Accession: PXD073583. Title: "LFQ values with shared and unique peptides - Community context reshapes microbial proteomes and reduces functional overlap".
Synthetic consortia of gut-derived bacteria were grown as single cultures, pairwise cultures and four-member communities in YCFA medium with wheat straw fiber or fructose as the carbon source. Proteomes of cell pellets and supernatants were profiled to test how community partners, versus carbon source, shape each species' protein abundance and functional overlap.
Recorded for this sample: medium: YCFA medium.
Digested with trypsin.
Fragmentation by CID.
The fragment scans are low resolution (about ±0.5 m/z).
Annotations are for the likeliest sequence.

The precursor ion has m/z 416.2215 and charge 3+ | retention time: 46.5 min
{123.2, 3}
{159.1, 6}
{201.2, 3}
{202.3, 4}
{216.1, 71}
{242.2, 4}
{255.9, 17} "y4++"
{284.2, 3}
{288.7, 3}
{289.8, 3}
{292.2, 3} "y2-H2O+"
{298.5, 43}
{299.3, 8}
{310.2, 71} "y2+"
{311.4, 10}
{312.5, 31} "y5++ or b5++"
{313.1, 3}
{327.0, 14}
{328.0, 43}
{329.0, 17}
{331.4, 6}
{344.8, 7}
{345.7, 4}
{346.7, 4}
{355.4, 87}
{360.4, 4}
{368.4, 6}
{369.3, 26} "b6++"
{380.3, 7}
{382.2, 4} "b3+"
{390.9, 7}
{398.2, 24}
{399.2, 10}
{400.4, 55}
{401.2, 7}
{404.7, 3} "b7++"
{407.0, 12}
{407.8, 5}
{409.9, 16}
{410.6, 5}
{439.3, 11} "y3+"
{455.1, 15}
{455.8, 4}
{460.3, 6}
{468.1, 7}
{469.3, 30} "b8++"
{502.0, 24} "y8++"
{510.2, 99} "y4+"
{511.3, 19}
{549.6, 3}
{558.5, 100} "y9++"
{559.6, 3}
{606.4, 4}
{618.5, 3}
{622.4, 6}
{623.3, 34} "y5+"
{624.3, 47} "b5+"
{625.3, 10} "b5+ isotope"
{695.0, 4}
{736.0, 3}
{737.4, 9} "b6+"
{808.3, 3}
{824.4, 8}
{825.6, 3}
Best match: MIHEIIAEYK
ID confidence: confident
Not ruled out: nothing close
Chemical formula: C57H91N13O16S | Calculated mass: 1245.6427 Da | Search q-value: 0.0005 | Protein: Putative endopeptidase (SAMN02745229_03745, A0A1M6EM26) | Species: Butyrivibrio fibrisolvens